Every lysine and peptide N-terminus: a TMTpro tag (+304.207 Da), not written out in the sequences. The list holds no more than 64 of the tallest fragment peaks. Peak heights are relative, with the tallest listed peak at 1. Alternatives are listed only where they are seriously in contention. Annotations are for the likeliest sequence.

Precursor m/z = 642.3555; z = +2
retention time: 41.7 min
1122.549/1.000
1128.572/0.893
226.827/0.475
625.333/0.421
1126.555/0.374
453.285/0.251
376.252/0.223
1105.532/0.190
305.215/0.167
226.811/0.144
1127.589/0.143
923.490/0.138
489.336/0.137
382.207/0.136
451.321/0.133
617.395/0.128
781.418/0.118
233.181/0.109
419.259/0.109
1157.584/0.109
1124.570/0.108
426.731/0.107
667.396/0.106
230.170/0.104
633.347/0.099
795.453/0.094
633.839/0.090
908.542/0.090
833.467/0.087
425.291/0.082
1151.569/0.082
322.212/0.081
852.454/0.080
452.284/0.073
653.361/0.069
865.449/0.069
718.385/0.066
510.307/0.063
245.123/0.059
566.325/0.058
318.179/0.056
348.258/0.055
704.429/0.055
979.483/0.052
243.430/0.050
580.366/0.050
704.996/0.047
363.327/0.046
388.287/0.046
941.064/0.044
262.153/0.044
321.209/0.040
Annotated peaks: 305.215 cleaved tag | 923.490 b6 | 781.418 b4 | 419.259 b1 | 633.347 precursor-H2O++ | 633.839 precursor-NH3++ | 852.454 b5 | 653.361 b3 | 865.449 y8 | 718.385 y7 | 245.123 y2-NH3 | 566.325 b2 | 262.153 y2
Matches:
* NFSQAAVSR | 90%
Modified residues: only the fixed ones
Chemical formula: C49[13C]7H91N15[15N]2O17
Calculated mass: 1282.6954 Da
Explained intensity: 15%
Backbone bonds with an ion: 7 of 8
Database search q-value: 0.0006
Precursor neutral mass: 1282.696 Da

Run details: The protease used was trypsin. The experiment used Orbitrap Fusion Lumos as its mass spectrometer.